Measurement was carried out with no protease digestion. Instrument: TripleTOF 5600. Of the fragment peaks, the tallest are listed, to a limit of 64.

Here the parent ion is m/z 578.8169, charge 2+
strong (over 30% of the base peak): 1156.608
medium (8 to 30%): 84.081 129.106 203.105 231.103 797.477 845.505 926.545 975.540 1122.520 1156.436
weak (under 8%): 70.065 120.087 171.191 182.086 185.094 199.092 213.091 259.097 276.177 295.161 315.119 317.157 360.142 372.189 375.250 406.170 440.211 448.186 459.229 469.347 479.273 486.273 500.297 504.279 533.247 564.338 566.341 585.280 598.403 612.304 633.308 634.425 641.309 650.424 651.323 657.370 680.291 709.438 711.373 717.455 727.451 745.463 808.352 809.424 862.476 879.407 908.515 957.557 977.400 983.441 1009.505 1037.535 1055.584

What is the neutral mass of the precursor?
Evaluating 2 × (m/z − 1.00728) gives 1155.619 Da.

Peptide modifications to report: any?
No, none.

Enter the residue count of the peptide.
Length: 9 residues.

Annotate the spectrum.
295.161 (y2), 650.424 (y5), 797.477 (y6), 926.545 (y7), 1055.584 (y8), 360.142 (b3), 862.476 (b7), 975.540 (b8), 908.515 (y7-18), 213.091 (b2-18), 957.557 (b8-18), 479.273 (b8-18^2), 203.105 (a2), 84.081 (immonium K-17)

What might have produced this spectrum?
1. TEEFKVKLY | 99%

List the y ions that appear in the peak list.
y2, y5, y6, y7 and y8.

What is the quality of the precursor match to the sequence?
Calculated m/z: 578.8161; error: +1.4 ppm.

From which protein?
17S U2 SnRNP complex component HTATSF1 (HTATSF1, O43719), residues 165 to 173.